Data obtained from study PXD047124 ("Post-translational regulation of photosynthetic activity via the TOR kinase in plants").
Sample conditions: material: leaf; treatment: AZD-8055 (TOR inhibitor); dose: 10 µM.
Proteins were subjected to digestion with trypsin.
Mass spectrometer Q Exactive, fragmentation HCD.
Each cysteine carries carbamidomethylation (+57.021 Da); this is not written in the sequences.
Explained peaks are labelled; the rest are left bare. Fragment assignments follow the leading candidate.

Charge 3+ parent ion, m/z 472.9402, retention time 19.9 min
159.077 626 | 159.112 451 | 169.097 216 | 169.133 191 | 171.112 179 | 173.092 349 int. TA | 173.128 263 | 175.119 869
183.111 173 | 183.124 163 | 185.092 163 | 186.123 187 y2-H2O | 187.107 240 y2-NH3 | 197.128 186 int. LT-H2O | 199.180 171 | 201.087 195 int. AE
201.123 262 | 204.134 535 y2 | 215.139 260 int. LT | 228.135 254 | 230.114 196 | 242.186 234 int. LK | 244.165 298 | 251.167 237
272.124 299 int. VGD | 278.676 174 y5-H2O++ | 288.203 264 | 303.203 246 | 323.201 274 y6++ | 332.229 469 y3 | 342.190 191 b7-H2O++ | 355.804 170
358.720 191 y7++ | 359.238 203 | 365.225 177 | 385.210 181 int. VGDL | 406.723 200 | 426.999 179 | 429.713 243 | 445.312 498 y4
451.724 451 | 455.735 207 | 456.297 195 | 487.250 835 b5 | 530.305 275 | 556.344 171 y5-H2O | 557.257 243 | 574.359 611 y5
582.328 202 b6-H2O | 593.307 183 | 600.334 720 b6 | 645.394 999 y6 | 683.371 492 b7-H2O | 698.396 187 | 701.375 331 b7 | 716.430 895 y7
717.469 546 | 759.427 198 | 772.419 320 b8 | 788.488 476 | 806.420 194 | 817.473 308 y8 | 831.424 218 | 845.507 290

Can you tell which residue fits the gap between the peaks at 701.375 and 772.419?
Here the gap is 71.044, a match for alanine (A) with its residue mass of 71.037.

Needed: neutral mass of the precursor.
By the relation M = (m/z − 1.00728) × 3, M is 1415.799 Da.

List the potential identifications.
KSVGDLTAAELKGK
Conf.: 99%
Close rivals: none
Another precursor seems to contribute: TGASTLIVGK (2+, m/z 473.78): b2 159.077, b3 230.114, y3 303.203, y8 788.488, y9 845.507